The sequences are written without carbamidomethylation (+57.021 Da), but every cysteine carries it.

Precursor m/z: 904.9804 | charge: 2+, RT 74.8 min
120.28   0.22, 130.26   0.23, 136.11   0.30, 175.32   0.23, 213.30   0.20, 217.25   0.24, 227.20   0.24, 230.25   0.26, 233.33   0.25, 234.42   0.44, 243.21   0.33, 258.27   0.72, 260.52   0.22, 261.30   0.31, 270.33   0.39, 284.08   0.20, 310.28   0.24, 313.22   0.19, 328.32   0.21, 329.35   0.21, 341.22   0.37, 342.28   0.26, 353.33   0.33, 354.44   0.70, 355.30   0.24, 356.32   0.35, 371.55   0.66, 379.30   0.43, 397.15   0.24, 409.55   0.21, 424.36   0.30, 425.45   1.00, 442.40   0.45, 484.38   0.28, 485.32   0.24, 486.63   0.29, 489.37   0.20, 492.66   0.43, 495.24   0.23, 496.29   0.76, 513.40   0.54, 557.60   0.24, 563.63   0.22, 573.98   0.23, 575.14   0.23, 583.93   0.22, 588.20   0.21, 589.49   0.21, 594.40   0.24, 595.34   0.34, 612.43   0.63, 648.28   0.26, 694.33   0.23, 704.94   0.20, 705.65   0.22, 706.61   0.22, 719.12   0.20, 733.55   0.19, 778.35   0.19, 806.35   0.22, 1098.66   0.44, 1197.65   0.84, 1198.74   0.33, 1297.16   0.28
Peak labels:
- y1 +R, 175.32
- y3 +GF, 379.30
- y6 +NVL, 705.65
- y9 +YET, 1098.66
- y10 +V, 1197.65
- b2 +QE, 258.27
- b4 +LA, 442.40
- b5 +A, 513.40
- b6 +V, 612.43
- b3-H2O, 353.33
- b4-H2O, 424.36
- b5-NH3, 496.29
- b6-H2O, 594.40
- a2, 230.25
- imm. F, 120.28
- imm. Y, 136.11
- y10 iso1, 1198.74
ID: QELAAVVYETNVLGFR [near certain, 99%]
Molecular formula: C82H129N21O25; Monoisotopic mass: 1807.9468 Da; Bonds covered: 8 of 15; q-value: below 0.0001; Source protein: Tubby-related protein 1 (Tulp1, Q9Z273); Residues: 402-417; Taxon: Mus musculus; Order taken from the database: Q1-E2, L3-A4, Y8-T10, N11-L13, G14-F15

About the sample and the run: Species listed for the study: Homo sapiens and Mus musculus. Conditions of this sample: genotype: Abca4-/-Rdh8-/- double knockout; material: retina. Enzyme: trypsin. The mass spectrometer used was Orbitrap Fusion Lumos, with HCD as the fragmentation method. Fragment tolerance: 0.5 m/z.